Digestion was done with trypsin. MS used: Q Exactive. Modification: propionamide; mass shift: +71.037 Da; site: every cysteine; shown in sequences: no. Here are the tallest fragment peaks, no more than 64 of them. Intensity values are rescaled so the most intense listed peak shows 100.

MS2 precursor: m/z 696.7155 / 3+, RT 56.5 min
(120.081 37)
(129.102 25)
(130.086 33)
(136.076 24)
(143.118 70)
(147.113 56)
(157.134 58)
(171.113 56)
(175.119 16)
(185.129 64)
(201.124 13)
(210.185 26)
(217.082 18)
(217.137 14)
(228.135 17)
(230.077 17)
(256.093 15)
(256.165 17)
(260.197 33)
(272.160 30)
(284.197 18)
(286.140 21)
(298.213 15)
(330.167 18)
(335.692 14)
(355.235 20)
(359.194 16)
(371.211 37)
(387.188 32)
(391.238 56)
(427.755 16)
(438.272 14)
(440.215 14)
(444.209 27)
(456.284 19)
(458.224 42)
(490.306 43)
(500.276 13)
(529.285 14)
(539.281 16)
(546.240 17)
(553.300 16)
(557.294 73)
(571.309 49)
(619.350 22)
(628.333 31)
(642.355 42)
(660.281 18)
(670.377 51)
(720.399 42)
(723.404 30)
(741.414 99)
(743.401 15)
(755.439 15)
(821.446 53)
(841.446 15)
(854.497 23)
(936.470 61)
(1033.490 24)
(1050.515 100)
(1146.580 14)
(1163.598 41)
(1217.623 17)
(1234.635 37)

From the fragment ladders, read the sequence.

The precursor is at m/z 696.7155, its charge is 3+, and its neutral mass is 2087.125 Da.

y ladder (C-terminus first), start = water + proton (19.018):
y1 147.113: +128.095 = K
y2 260.197: +113.084 = L/I
y3 391.238: +131.041 = M
y4 490.306: +99.068 = V
y5 619.350: +129.044 = E
y6 720.399: +101.049 = T
y7 821.446: +101.047 = T
y8 936.470: +115.024 = D
y9 1050.515: +114.045 = N
y10 1163.598: +113.083 = L/I
y11 1234.635: +71.037 = A
Subtract the last y ion from the whole peptide (MH+): 853.50 = a stretch of undetermined residues

Stepping through the b ions from the N-terminus, beginning from a proton (1.007):
b2 171.113: +170.106 = a gap, perhaps A + V, or G + L/I
b3 286.140: +115.027 = D
b4 387.188: +101.048 = T
b5 444.209: +57.021 = G
b6 557.294: +113.085 = L/I
b7 670.377: +113.083 = L/I
b8 741.414: +71.037 = A
b9 854.497: +113.083 = L/I

Reading, N- to C-terminus: [gap 170.106]DTGLLALALNDTTEVMLK (unresolved stretches are given as masses). L stands for leucine or isoleucine, which have the same mass.

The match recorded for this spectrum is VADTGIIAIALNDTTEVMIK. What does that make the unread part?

- VA: calculated 170.106, observed 170.106
Its calculated mass is 2087.118 Da, and the precursor gives 2087.125.

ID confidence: almost certain
Fragment ions:
129.10	y1-H2O
130.09	y1-NH3
143.12	a2
147.11	y1
157.13	IA-CO internal
171.11	b2
185.13	IA internal
217.08	DT internal
228.14	LN internal
230.08	ND internal
256.17	AIA internal
260.20	y2
272.16	TGI internal
284.20	GII internal
286.14	b3
298.21	IIA internal
330.17	TEV internal
355.24	GIIA internal
359.19	a4
387.19	b4
391.24	y3
444.21	b5
490.31	y4
539.28	b6-H2O
557.29	b6
619.35	y5
670.38	b7
720.40	y6
723.40	b8-H2O
741.41	b8
821.45	y7
854.50	b9
936.47	y8
1033.49	y9-NH3
1050.52	y9
1146.58	y10-NH3
1163.60	y10
1234.64	y11